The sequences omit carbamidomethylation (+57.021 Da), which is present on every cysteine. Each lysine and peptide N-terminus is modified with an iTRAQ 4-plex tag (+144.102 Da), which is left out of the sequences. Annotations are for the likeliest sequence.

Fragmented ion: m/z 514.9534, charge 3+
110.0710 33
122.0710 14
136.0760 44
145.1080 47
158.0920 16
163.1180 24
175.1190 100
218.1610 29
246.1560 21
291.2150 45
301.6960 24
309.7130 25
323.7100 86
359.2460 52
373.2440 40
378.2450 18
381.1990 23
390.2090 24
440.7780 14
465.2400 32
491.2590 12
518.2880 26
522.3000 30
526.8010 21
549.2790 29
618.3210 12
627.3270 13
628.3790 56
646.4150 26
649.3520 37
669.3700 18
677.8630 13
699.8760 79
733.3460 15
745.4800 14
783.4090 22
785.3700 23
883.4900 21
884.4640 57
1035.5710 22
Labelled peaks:
145.1080,tag ion
158.0920,y1-NH3
175.1190,y1
218.1610,a1
246.1560,b1
390.2090,b3
491.2590,b4
518.2880,y10-NH3++
526.8010,y10++
627.3270,b6-H2O
628.3790,y6
649.3520,y13++
1035.5710,y10-NH3
What it could be:
#1 TSGTPGNRPGSVIR [good]
Modified residues: only the fixed ones
Elemental formula: C61[13C]3H111N22[15N]O21
Precursor error: -0.8 ppm
Explained intensity: 34%
Backbone bonds with an ion: 5 of 13
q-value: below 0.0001
Taxon: Mus musculus

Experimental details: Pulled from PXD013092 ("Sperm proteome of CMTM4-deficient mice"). Source organism: Mus musculus. The sample: material: sperm; itraq mix: Cmtm4 knockout and wild type. Enzymatic digestion was performed using trypsin. Recorded on Q Exactive.